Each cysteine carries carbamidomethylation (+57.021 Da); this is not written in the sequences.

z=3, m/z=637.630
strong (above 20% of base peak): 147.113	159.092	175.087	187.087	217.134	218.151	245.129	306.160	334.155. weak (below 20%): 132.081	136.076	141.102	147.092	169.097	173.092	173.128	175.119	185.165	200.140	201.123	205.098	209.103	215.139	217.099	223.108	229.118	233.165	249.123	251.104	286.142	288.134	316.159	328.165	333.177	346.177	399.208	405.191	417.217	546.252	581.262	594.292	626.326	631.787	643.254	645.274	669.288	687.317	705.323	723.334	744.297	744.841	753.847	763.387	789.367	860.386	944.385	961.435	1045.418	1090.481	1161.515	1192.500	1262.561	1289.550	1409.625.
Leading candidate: FWAPFTAETHENFDAK (0.99)
PTMs: none | Formula: C90H119N21O26 | Intensity explained: 60% | Bond coverage: 13 of 15 | Protein: Intron-binding protein aquarius (emb-4, Q9U1Q7) | Residues: 28-43 | Neutral mass: 1909.868 Da | Order taken from the database: F1-W2, N12-F13
Interpreted peaks:
m/z 306.160: a2
m/z 334.155: b2
m/z 217.134: int. PF-28
m/z 218.151: y2
m/z 147.113: y1
m/z 245.129: int. PF
m/z 159.092: immonium W
m/z 1262.561: y11
m/z 169.097: int. AP
m/z 753.847: y13^2
m/z 141.102: int. AP-28
m/z 201.123: y2-17
m/z 961.435: y8
m/z 1161.515: y10
m/z 346.177: int. PFT
m/z 860.386: y7
m/z 631.787: y11^2
m/z 333.177: y3
m/z 1090.481: y9
m/z 594.292: y5
m/z 705.323: y12^2
m/z 1409.625: y12
m/z 723.334: y6
m/z 328.165: int. PFT-18
m/z 200.140: y2-18
m/z 173.092: int. TA
m/z 744.841: y13-18^2
m/z 789.367: y14^2
m/z 405.191: b3
m/z 581.262: y10^2
m/z 249.123: int. FT
m/z 546.252: int. PFTAE

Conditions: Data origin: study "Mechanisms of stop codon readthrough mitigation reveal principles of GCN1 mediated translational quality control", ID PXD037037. The study covers Caenorhabditis elegans and Homo sapiens. Protease: trypsin. Fragmentation: HCD; instrument: Q Exactive HF.